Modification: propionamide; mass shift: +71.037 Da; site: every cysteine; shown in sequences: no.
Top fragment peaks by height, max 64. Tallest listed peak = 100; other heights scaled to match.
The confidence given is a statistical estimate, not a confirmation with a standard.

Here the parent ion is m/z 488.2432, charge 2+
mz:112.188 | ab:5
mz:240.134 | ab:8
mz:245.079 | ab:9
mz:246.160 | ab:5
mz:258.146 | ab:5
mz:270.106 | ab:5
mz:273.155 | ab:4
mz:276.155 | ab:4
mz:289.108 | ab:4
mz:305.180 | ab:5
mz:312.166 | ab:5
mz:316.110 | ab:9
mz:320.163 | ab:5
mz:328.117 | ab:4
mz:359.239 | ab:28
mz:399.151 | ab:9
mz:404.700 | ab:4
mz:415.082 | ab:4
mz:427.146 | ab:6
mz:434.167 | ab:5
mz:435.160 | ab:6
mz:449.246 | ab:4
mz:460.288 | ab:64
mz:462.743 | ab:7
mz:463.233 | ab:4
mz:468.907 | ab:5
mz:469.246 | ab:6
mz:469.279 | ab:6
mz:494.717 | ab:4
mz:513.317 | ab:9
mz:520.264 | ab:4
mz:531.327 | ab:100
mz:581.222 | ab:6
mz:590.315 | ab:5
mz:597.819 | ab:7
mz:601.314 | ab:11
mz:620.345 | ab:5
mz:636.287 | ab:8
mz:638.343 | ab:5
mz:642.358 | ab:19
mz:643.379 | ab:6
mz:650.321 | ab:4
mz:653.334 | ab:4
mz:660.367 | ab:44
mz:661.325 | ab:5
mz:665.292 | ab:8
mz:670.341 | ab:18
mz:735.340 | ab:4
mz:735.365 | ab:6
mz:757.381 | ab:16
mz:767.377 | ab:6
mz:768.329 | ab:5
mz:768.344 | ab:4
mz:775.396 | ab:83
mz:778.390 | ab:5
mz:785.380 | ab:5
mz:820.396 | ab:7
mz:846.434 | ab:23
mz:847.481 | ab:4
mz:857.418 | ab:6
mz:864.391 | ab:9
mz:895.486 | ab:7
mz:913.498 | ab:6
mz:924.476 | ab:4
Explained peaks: y2 +AR = 246.160, y3 +L = 359.239, y4 +T = 460.288, y5 +A = 531.327, y6 +E = 660.367, y7 +D = 775.396, y8 +A = 846.434, b3 +EAD = 316.110, y5-H2O = 513.317, y6-H2O = 642.358, y7-H2O = 757.381, b4-H2O = 427.146, int. DE = 245.079
Sequence: EADEATLAR (very strong, 99%)
Elemental formula: C39H66N12O17; Calculated mass: 974.4669 Da; Mass error: +5.1 ppm; Share of listed intensity explained: 58%; Backbone bonds with an ion: 7 of 8; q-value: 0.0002; Protein match: Glial fibrillary acidic protein (GFAP, P14136); Position in protein: 175-183; Species: Homo sapiens; Stretches of unproven order: A8-R9

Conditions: Species sampled: Homo sapiens. The sample: material: cerebral cortex; clinical group: Alzheimer disease; extract: sarkosyl-insoluble fraction. Proteolysis was carried out with trypsin. Mass spectrometer: timsTOF Pro.